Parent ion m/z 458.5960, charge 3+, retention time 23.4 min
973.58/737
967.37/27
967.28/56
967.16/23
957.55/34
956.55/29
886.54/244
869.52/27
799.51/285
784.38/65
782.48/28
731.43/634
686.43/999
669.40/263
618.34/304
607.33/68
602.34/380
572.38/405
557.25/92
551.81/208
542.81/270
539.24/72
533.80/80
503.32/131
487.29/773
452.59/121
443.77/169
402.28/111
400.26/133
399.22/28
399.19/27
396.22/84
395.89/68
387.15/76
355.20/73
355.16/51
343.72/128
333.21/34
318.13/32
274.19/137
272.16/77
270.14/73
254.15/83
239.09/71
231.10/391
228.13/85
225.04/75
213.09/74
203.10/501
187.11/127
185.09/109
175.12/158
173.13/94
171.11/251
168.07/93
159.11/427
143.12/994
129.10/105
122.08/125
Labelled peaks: 686.43 y6+, 143.12 a2+, 487.29 y9++, 973.58 y9+, 203.10 int(TE-CO), 572.38 y5+, 231.10 int(TE), 602.34 y11++, 799.51 y7+, 542.81 y10-H2O++, 669.40 y6-NH3+, 171.11 b2+, 886.54 y8+, 551.81 y10++, 443.77 y8++, 175.12 y1+, 274.19 y2+, 400.26 y7++, 343.72 y6++, 452.59 prec-H2O+++, 402.28 y3+, 557.25 b6-H2O+, 228.13 int(IN), 254.15 b3-H2O+, 272.16 b3+, 213.09 int(TE-H2O), 784.38 b8-H2O+, 957.55 y9-NH3+ iso1, 318.13 int(TES), 956.55 y9-NH3+, 782.48 y7-NH3+, 869.52 y8-NH3+
Rank 1: GLTESSINLGKVR [0.99]
Formula: C58H104N18O20
Precursor error: -0.9 ppm
Intensity explained: 73%
Backbone bonds with an ion: 10 of 12
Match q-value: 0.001
Protein match: Aminoacyl-histidine dipeptidase (SS50377_15464, V6LIP5)
Location: 346-358
Taxon: Spironucleus salmonicida
Neutral mass: 1372.766 Da
Residues the ladder does not order: G1-L2, L9-G10

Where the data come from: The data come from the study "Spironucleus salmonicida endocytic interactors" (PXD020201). Organism: Spironucleus salmonicida. Conditions of this sample: extract: native anti-HA co-immunoprecipitation eluate. The protein sample was treated with trypsin for digestion. Mass spectrometer used: Orbitrap Fusion Lumos.